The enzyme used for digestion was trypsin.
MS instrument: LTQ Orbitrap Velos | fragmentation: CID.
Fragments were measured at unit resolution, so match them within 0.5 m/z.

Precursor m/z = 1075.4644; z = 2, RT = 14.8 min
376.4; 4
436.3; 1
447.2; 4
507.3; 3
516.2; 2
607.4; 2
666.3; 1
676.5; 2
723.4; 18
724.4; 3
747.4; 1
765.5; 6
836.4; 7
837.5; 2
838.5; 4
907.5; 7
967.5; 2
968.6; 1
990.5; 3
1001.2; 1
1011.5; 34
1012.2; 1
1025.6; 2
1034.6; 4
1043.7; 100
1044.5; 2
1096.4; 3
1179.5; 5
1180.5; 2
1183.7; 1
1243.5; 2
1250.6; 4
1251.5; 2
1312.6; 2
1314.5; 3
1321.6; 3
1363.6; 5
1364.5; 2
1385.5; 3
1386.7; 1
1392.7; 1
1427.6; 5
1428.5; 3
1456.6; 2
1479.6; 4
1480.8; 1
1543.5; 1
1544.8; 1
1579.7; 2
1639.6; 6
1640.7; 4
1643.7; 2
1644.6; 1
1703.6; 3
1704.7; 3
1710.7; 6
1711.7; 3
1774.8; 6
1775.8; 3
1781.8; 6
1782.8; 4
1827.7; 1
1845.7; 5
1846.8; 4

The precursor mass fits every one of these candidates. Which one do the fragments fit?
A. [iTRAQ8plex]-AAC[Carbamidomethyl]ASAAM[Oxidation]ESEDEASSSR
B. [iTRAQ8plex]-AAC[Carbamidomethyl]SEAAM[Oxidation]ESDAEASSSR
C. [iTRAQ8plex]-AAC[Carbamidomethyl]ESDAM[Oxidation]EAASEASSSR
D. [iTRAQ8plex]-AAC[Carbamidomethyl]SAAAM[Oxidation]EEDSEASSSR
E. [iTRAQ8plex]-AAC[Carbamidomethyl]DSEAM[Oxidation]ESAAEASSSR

Best fit: D
The b and y ions that match come to 18 for A, 10 for B, 11 for C, 23 for D and 10 for E.

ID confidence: 0.99
Annotation:
376.4	b1
436.3	y4
447.2	b2
507.3	y5
723.4	y7
724.4	y7 isotope
747.4	b5-H2O
765.5	b5
836.4	b6
837.5	b6 isotope
838.5	y8
907.5	b7
967.5	y9
968.6	y9 isotope
1096.4	y10
1243.5	y11
1312.6	b10
1314.5	y12
1385.5	y13
1386.7	y13 isotope
1427.6	b11
1428.5	b11 isotope
1456.6	y14
1643.7	b13
1644.6	b13 isotope
1703.6	y16
1704.7	y16 isotope
1774.8	y17
1775.8	y17 isotope